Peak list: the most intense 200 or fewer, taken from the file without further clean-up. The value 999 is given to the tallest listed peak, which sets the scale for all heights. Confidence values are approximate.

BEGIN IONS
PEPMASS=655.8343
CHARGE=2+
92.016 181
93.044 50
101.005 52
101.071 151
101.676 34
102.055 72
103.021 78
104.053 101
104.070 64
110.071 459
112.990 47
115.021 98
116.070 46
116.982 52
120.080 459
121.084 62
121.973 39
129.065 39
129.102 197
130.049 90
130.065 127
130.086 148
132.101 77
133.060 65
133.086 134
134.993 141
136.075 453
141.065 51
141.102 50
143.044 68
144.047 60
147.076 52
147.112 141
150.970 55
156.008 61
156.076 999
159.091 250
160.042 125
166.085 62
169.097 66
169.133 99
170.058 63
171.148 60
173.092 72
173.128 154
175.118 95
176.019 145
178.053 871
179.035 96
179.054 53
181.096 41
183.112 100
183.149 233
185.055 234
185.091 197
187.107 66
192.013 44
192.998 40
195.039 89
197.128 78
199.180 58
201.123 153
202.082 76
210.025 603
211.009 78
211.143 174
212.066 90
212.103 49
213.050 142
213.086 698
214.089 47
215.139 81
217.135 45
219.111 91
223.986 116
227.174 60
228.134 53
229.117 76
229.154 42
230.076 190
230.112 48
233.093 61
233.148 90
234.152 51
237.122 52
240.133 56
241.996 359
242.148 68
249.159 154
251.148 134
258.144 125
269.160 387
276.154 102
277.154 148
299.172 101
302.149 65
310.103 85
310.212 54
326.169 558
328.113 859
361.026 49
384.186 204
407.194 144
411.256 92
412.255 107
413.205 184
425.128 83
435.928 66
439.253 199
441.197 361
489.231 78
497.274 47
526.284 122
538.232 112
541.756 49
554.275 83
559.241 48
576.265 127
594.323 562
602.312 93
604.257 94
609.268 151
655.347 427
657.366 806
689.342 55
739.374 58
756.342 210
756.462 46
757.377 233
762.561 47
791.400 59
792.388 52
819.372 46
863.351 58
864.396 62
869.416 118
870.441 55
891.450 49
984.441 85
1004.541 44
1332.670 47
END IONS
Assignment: LPDDIYPIDLH, 99%
PTMs: none; Chemical formula: C61H91N13O19; Monoisotopic mass: 1309.6554 Da; Intensity explained: 30%; Backbone bonds with an ion: 9 of 10; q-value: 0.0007; Protein's organism: Mus musculus; Observed mass: 1309.654 Da; Residues whose order the peaks leave open: L1-P2
Assigned peaks: y1 = 156.076 | y2 = 269.160 | y3 = 384.186 | y4 = 497.274 | y5 = 594.323 | b2 = 211.143 | b3 = 326.169 | b4 = 441.197 | b5 = 554.275 | y2-H2O = 251.148 | y6-H2O = 739.374 | y9-H2O++ = 541.756 | a2 = 183.149 | a5 = 526.284 | internal PDD = 328.113 | internal PIDL = 439.253 | internal DIYP = 489.231 | internal PDDIY = 604.257 | imm. H = 110.071 | imm. Y = 136.075

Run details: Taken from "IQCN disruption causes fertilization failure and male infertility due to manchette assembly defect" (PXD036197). The sample comes from Mus musculus. The study examines how loss of the IQ-motif protein IQCN causes sperm head defects and fertilization failure. Calmodulin was immunoprecipitated from testes of wild-type and Iqcn knockout mice (two per group) and co-precipitated proteins were quantified label-free by LC-MS to find calmodulin-binding proteins altered by IQCN loss. Testis lysates immunoprecipitated with calmodulin 1/2/3 antibody cross-linked to Protein A/G magnetic beads; eluents analysed by nanoLC-MS/MS on Q Exactive HF(-X), HCD; MaxQuant LFQ. Experimental condition: strain: C57BL/6J; material: testis; time: 8 weeks of age; extract: calmodulin immunoprecipitation eluate. Peptides were generated by digestion with trypsin. The peptides were measured on Q Exactive HF. Peaks come from MaxQuant's processed lists, in which most multiply charged fragments are given as 1+.